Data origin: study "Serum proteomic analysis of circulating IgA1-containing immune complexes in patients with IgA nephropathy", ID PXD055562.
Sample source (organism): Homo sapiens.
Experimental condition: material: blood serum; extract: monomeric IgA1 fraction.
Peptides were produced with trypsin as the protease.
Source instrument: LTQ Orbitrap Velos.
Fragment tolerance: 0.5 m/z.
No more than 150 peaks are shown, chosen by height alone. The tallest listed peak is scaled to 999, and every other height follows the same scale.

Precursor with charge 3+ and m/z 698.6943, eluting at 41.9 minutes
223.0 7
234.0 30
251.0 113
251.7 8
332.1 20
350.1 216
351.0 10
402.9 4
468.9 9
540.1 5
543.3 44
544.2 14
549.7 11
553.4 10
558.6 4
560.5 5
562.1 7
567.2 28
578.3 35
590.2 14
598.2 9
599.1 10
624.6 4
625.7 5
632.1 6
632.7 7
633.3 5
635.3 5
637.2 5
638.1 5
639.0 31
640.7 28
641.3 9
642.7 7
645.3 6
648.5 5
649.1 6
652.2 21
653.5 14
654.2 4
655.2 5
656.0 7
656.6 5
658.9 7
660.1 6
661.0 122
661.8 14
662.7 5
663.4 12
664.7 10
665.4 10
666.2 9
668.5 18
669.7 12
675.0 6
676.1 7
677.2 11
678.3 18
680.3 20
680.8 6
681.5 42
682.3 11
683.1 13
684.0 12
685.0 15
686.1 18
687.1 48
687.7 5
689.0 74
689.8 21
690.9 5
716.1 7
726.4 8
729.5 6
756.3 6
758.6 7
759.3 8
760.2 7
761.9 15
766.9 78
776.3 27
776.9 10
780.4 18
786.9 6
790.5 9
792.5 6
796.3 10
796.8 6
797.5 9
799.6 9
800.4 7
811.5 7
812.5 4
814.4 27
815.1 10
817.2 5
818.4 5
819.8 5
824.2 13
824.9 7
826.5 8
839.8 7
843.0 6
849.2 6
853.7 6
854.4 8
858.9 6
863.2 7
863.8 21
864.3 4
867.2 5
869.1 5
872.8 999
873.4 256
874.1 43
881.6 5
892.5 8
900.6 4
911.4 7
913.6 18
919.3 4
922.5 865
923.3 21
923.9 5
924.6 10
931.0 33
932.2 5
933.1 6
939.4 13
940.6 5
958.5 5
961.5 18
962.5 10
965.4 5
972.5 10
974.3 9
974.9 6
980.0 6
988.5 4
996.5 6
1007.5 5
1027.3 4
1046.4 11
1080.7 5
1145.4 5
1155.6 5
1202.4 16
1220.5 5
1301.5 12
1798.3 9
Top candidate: M(+15.99)TTSGALFPSLVPGSRGASNK, high
Chemical formula: C89H148N26O30S
Calculated mass: 2093.0575 Da
Precursor mass error: +1.7 ppm
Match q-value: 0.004
Organism: Homo sapiens
Matched peaks: 332.1 b(3)-H2O, 350.1 b(3), 351.0 b(3) M+1, 543.3 y(11)++, 776.3 y(8), 863.8 y(18)-H2O++, 872.8 y(18)++, 873.4 y(9), 922.5 b(9), 923.3 b(9) M+1